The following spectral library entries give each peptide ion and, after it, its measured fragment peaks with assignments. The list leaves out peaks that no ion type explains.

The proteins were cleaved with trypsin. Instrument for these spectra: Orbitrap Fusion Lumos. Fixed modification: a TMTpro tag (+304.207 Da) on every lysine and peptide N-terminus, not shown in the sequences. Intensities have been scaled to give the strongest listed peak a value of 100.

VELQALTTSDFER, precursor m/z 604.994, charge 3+
120.080	8	imm F
175.118	12	y1
215.139	2	int LT
242.150	3	int LQ
249.123	3	int FE-CO
277.118	6	int FE
304.161	5	y2
305.215	4	whole tag
376.288	5	a1
404.283	25	b1
434.202	3	y3-NH3
451.229	25	y3
505.331	5	a2
533.324	100	b2
566.256	6	y4
618.415	5	a3
646.408	48	b3
653.289	19	y5
746.476	7	a4
754.334	23	y6
774.468	28	b4
837.375	4	y7-H2O
845.502	22	b5
855.382	46	y7
950.454	5	y8-H2O
968.462	14	y8
1021.492	4	y9-H2O
1039.503	9	y9
1040.508	11	y9 iso1
Chance of being right: 0.99

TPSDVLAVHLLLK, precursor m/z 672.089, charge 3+
110.071	71	imm H
300.119	33	int PSD
451.319	100	y1
464.318	30	y5++
564.404	80	y2
612.845	49	b9++
677.488	76	y3
705.378	68	b4
804.443	99	b5
917.522	37	b6
988.564	74	b7
1087.627	41	b8
1088.640	43	b8 iso1
Chance of being right: 0.98

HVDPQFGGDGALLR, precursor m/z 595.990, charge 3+
175.119	14	y1
221.640	19	b1++
226.118	28	int PQ
244.092	8	int DGA
271.176	9	b2++
305.215	10	whole tag
328.688	100	b3++
341.145	4	int DPQ
377.214	10	b4++
384.260	4	y3-NH3
414.278	20	a1
441.242	19	b5++
442.273	73	b1
513.344	5	a2
529.345	50	y5
541.341	19	b2
644.372	5	y6
656.368	96	b3
701.394	16	y7
753.419	3	b4
758.414	69	y8
905.482	64	y9
1016.513	21	y10-NH3
1033.539	11	y10
1130.592	14	y11
1131.599	16	y11 iso1
Chance of being right: 0.99